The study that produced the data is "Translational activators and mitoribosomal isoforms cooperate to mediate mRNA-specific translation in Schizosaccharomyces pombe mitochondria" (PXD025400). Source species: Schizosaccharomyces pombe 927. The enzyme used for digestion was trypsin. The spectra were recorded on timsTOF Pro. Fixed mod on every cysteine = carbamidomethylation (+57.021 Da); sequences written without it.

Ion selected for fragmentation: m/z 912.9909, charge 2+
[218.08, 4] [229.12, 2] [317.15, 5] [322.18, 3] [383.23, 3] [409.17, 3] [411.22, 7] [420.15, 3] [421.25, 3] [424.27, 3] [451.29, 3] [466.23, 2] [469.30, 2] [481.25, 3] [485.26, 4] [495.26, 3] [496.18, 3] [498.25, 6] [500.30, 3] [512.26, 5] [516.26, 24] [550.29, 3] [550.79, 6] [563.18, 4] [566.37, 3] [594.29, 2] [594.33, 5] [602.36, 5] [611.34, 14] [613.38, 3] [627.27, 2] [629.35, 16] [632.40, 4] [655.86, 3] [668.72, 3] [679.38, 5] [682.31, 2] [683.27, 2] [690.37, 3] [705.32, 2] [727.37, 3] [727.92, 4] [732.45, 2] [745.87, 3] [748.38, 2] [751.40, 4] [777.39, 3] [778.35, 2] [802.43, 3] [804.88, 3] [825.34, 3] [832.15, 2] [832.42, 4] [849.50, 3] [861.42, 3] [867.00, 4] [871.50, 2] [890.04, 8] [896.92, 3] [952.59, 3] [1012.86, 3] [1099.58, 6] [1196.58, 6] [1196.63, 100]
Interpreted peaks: int. ID at 229.12, b4-H2O at 383.23, b5-H2O at 498.25, b5 at 516.26, y10++ at 550.29, y5 at 602.36, b6-H2O at 611.34, b6 at 629.35, y7 at 832.42, y10 at 1099.58, y11 at 1196.63
Candidate: TVSIDIPPGIDDNTVLR
Assignment confidence: very likely, 90%
Could also be: nothing close
Formula: C79H133N21O28
Matched intensity: 51%
Bond coverage: 5 of 16
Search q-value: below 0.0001
From protein: DnaJ homolog 1, mitochondrial (mdj1, P87239)
Organism: Schizosaccharomyces pombe
Order not fixed by the main ion series: T1-D5, P8-I10, N13-R17